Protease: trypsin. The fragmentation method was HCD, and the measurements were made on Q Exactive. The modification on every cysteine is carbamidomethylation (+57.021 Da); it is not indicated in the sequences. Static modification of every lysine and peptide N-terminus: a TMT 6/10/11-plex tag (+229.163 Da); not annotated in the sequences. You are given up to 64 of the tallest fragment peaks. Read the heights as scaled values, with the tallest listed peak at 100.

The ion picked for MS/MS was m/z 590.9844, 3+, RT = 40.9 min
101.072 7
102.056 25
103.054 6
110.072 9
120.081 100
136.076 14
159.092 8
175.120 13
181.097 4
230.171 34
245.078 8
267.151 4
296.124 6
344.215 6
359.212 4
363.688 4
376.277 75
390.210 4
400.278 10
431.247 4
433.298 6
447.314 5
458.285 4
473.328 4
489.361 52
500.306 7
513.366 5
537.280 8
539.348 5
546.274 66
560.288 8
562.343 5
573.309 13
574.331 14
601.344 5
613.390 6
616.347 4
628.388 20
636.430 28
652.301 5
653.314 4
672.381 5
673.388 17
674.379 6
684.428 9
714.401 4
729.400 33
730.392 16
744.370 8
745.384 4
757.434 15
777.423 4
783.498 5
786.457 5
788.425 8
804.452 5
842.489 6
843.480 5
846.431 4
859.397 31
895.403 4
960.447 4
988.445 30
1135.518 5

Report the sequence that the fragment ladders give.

Precursor neutral mass is 1769.931 Da (m/z 590.9844, charge state 3+).

We read the y series from the C-terminus, starting from water plus a proton (19.018):
y1 376.277: +357.259 = K(+229.16)
y2 489.361: +113.084 = L/I
y3 636.430: +147.069 = F
y4 783.498: +147.068 = F
Last y ion to MH+: 987.44 = a stretch of undetermined residues

b series, N-terminal end first, starting from the mass of a proton (1.007):
b1 344.215: +343.208 = N with the terminal +229.16
b2 431.247: +87.032 = S
b3 546.274: +115.027 = D
b5 744.370: +198.096 = possibly P + T
b6 859.397: +115.027 = D
b7 988.445: +129.048 = E
b8 1135.518: +147.073 = F
Remaining mass between the last b ion and MH+ - H2O: 617.41 = a stretch of undetermined residues

From these steps alone: NSD[gap 198.096]DEFFLK. L is written for L/I.

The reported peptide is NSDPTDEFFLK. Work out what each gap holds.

198.096 Da is PT, whose residues add up to 198.100.
Total: 1769.924 Da calculated, 1769.931 Da from the precursor.

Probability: 99%
Ions assigned: imm(F) (120.081) | y1 (376.277) | b3 (546.274) | y2 (489.361) | intact tag (230.171) | b6 (859.397) | b7 (988.445) | y3 (636.430) | imm(E) (102.056) | b5 (744.370) | int(DE) (245.078) | b1 (344.215) | y4 (783.498) | b8 (1135.518) | a7 (960.447) | b2 (431.247)